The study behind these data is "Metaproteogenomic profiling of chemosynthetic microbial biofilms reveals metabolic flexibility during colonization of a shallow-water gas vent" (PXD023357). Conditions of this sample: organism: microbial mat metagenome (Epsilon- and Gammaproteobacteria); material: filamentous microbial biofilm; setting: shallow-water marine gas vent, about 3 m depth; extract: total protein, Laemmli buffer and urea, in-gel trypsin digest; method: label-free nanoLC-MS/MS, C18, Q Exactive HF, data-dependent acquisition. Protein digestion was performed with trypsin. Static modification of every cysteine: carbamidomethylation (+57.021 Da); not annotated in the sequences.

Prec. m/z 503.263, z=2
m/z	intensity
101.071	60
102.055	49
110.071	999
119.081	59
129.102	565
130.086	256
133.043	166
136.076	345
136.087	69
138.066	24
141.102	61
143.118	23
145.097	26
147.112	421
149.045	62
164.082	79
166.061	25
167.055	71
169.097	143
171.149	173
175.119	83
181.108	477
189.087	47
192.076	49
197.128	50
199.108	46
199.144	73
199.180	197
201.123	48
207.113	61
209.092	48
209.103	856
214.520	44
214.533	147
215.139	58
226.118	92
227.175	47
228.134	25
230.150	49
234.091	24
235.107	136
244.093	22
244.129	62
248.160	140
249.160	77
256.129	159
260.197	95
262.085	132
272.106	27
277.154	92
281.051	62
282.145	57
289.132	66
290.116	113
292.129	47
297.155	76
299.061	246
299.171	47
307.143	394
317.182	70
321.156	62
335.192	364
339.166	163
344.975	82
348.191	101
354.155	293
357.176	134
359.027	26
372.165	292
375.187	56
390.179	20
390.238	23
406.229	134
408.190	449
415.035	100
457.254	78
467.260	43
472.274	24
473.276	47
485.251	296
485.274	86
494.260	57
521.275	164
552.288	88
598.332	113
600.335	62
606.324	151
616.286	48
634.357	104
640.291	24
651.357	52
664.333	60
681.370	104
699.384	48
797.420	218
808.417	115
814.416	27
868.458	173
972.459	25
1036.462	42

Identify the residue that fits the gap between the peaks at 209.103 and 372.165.
The difference is 163.062, which corresponds to tyrosine (Y), residue mass 163.063.

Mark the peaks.
110.071 imm(H), 209.103 b2, 129.102 y1-H2O, 181.108 a2, 408.190 y3, 147.112 y1, 307.143 y2, 136.076 imm(Y), 485.251 b4, 354.155 b3-H2O, 372.165 b3, 130.086 y1-NH3, 797.420 y6, 199.180 II-CO internal, 868.458 y7, 133.043 imm(C(cam)), 521.275 y4, 235.107 AY internal, 262.085 TC internal, 290.116 y2-NH3, 598.332 b5, 634.357 y5, 681.370 b6-H2O, 348.191 AYI internal, 277.154 YI internal, 457.254 a4, 249.160 YI-CO internal, 289.132 y2-H2O, 207.113 AY-CO internal, 215.139 IT internal, 494.260 p-H2O^2, 197.128 IT-H2O internal, 699.384 b6, 227.175 II internal, 234.091 TC-CO internal, 390.238 YII internal, 390.179 y3-H2O

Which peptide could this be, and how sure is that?
HAYIITCK
How sure: 99%
Alternative assignments: none in contention